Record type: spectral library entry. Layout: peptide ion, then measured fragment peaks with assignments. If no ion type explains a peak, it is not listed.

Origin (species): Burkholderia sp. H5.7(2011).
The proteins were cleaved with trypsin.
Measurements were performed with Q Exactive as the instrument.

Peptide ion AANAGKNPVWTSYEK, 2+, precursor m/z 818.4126
peak 129.102 / 37 (y1-H2O); peak 130.087 / 11 (y1-NH3); peak 136.076 / 10 (immonium Y); peak 147.113 / 12 (y1); peak 159.092 / 6 (immonium W); peak 186.087 / 11 (int. AN); peak 186.124 / 11 (int. GK); peak 257.125 / 41 (b3); peak 258.146 / 11 (y2-H2O); peak 276.156 / 19 (y2)
peak 300.167 / 8 (a4); peak 328.161 / 26 (b4); peak 371.204 / 9 (int. NAGK); peak 385.182 / 12 (b5); peak 439.219 / 12 (y3); peak 496.253 / 8 (b6-NH3); peak 505.253 / 7 (y8++); peak 513.279 / 9 (b6); peak 526.249 / 34 (y4); peak 609.309 / 8 (b7-H2O)
peak 610.297 / 11 (b7-NH3); peak 627.313 / 69 (b7); peak 690.346 / 7 (y12++); peak 738.858 / 9 (y13-NH3++); peak 747.375 / 10 (y13++); peak 809.406 / 19 (p-H2O++); peak 809.901 / 21 (p-NH3++); peak 813.372 / 43 (y6); peak 823.443 / 21 (b9); peak 1009.496 / 100 (y8)
peak 1123.537 / 60 (y9); peak 1251.645 / 10 (y10); peak 1308.650 / 35 (y11)
Reliability: 0.99